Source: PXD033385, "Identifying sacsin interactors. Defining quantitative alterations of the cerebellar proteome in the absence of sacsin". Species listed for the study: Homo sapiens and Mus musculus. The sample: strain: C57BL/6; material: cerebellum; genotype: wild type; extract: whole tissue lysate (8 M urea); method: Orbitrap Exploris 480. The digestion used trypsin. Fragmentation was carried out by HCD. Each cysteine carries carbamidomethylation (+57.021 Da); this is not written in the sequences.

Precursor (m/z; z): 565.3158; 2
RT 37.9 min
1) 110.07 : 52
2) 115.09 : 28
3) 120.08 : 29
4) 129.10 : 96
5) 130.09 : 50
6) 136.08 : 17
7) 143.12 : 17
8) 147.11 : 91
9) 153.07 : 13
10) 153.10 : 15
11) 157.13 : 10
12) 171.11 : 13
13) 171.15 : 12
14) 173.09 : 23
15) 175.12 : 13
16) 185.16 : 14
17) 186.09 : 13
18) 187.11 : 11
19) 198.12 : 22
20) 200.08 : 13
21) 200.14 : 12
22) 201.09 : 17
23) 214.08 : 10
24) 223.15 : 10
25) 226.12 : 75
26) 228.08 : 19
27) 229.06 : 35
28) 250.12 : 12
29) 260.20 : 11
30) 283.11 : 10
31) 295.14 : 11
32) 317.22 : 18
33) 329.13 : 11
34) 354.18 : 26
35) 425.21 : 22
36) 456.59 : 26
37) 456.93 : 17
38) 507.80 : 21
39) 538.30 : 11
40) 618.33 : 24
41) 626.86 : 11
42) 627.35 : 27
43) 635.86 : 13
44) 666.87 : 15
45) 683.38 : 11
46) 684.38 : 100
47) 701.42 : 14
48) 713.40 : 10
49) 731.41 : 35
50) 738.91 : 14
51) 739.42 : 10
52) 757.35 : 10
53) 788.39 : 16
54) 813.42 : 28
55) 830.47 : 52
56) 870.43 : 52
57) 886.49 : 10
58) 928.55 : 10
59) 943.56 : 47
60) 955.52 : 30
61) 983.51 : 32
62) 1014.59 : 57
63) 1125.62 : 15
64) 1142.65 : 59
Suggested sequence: DALREVEGLK
Certainty: 0.65
Other candidates: DAIREVEGLK (confidence 0.30)
Mass alone cannot separate the I and L versions.
Observed mass: 1128.617 Da
Ion assignments (best match): 129.10 is y1-H2O, 147.11 is y1, 1014.59 is y9, 830.47 is y7, 870.43 is b8, 130.09 is y1-NH3, 943.56 is y8, 983.51 is b9, 955.52 is a9, 813.42 is b7, 507.80 is y9++, 317.22 is y3, 260.20 is y2